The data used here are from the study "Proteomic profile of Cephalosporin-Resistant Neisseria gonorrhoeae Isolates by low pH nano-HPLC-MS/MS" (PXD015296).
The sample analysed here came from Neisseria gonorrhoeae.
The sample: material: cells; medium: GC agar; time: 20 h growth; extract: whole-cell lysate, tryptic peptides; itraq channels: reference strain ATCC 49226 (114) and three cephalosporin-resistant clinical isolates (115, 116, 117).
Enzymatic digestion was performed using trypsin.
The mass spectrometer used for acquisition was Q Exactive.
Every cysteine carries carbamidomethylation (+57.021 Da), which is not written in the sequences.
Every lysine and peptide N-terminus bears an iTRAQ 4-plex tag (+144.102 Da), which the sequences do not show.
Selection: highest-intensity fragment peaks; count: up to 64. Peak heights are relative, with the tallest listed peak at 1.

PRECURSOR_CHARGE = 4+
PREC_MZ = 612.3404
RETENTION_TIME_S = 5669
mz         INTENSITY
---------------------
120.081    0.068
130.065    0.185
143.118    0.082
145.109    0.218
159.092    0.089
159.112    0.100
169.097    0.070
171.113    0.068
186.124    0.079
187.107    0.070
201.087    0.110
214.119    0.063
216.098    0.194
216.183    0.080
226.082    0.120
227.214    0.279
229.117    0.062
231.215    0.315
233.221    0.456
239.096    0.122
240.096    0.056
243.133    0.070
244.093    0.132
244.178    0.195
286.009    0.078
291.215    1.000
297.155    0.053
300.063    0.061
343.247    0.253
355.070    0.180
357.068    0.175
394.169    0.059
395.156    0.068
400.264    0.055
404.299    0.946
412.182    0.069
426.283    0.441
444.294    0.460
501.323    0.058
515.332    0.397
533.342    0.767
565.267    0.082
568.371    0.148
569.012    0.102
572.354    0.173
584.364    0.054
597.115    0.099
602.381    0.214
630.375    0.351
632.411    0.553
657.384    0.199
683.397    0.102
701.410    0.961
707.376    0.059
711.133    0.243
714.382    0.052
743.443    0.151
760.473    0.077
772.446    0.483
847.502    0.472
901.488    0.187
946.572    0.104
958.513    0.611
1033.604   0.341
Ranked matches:
* VVTWAAEGLENVSVSQVELK | very high, 99%
PTMs: only the fixed ones
Chemical formula: C104[13C]6H180N26[15N]2O34
Calculated monoisotopic mass: 2445.3359 Da
Precursor mass error: -1.4 ppm
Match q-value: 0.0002
Precursor neutral mass: 2445.332 Da
Order not shown by the fragments: L9-V12
Annotation: 291.22 -> y1; 701.41 -> b5; 404.30 -> y2; 533.34 -> y3; 958.51 -> b8; 632.41 -> y4; 772.45 -> b6; 847.50 -> y6; 444.29 -> b3; 426.28 -> b3-H2O; 515.33 -> y3-H2O; 630.38 -> b4; 1033.60 -> y8; 343.25 -> b2; 145.11 -> intact tag; 602.38 -> a4; 244.18 -> b1; 216.10 -> internal-SQ; 901.49 -> b7; 743.44 -> y5-NH3; 244.09 -> internal-EN; 226.08 -> internal-EN-H2O; 201.09 -> internal-AE; 946.57 -> y7; 683.40 -> b5-H2O; 159.11 -> internal-VS-CO; 159.09 -> imm W; 143.12 -> internal-GL-CO; 216.18 -> a1; 186.12 -> internal-NV-CO; 760.47 -> y5; 243.13 -> internal-LE; 169.10 -> internal-VS-H2O; 187.11 -> internal-VS; 171.11 -> internal-GL; 214.12 -> internal-NV; 229.12 -> internal-VE